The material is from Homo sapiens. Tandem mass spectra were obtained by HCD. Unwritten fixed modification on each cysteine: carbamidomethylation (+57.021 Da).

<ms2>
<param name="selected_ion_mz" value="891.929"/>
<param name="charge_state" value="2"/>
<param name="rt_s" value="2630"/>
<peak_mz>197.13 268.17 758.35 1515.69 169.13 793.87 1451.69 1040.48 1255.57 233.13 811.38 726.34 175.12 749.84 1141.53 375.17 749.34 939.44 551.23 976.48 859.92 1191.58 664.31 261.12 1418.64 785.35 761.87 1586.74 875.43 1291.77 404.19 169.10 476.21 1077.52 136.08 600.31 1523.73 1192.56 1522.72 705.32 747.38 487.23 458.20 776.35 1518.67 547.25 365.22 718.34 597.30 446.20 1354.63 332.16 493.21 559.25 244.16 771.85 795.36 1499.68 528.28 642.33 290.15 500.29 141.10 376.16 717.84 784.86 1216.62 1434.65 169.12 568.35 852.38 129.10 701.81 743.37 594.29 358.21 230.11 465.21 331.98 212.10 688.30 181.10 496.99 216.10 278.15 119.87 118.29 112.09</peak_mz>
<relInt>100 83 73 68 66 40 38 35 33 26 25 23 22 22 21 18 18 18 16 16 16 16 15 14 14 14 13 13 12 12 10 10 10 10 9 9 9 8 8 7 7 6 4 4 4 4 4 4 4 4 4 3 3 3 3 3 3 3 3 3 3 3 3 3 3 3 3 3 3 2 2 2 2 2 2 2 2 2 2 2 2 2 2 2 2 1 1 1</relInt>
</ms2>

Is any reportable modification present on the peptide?
Yes, report oxidation on M12.

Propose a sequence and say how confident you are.
PVAPYNTTQFLM(+15.99)NDR - 99%

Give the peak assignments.
112.09 -> imm(R-NH3), 136.08 -> imm(Y), 141.10 -> int. AP-CO, 169.10 -> int. AP, 169.13 -> a2, 175.12 -> y1, 197.13 -> b2, 212.10 -> int. TQ-H2O, 216.10 -> int. NT, 230.11 -> int. TQ, 233.13 -> int. PY-CO, 261.12 -> int. PY, 268.17 -> b3, 290.15 -> y2, 332.16 -> int. APY, 365.22 -> b4, 375.17 -> int. PYN, 404.19 -> y3, 446.20 -> int. APYN, 476.21 -> int. PYNT, 487.23 -> y4-CH4SO, 528.28 -> b5, 551.23 -> y4, 600.31 -> y5-CH4SO, 642.33 -> b6, 664.31 -> y5, 705.32 -> int. PYNTTQ, 726.34 -> b7-NH3, 743.37 -> b7, 747.38 -> y6-CH4SO, 749.34 -> y12-H2O^2, 749.84 -> y12-NH3^2, 758.35 -> y12^2, 761.87 -> y13-CH4SO^2, 784.86 -> y13-H2O^2, 785.35 -> y13-NH3^2, 793.87 -> y13^2, 811.38 -> y6, 939.44 -> y7, 976.48 -> y8-CH4SO, 1040.48 -> y8, 1141.53 -> y9, 1191.58 -> y10-CH4SO, 1255.57 -> y10, 1354.63 -> y11-CH4SO, 1418.64 -> y11, 1451.69 -> y12-CH4SO, 1515.69 -> y12, 1522.72 -> y13-CH4SO, 1523.73 -> y13-CH4SO isotope, 1586.74 -> y13

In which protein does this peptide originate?
Protein HEXIM2 (HEXIM2, Q96MH2), residues 137 to 151.